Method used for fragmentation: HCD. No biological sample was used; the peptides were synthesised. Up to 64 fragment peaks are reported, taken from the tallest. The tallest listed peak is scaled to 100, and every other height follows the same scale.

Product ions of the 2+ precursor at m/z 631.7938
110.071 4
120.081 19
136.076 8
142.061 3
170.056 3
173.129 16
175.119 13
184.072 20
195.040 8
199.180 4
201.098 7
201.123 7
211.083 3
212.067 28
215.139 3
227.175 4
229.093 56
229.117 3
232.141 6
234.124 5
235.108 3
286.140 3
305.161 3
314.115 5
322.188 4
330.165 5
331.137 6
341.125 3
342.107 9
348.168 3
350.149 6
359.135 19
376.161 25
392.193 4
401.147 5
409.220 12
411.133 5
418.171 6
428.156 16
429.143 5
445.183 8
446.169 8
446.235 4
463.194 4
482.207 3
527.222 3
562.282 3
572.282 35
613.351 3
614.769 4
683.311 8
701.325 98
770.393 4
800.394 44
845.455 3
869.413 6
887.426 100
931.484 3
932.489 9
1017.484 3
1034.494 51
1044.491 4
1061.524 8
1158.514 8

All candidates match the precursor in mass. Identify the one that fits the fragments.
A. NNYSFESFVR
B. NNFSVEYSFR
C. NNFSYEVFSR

NNFSVEYSFR, option B.

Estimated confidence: 99%
Marked peaks: 887.426 y7, 701.325 y5, 229.093 b2, 1034.494 y8, 800.394 y6, 572.282 y4, 212.067 b2-NH3, 376.161 b3, 120.081 imm F, 359.135 b3-NH3, 175.119 y1, 409.220 y3, 683.311 y5-H2O, 136.076 imm Y, 445.183 b4-H2O, 446.169 b4-NH3, 201.123 int(VE-CO), 201.098 a2, 869.413 y7-H2O, 392.193 y3-NH3, 322.188 y2, 463.194 b4, 235.108 int(FS), 348.168 a3, 229.117 int(VE), 211.083 b2-H2O, 305.161 y2-NH3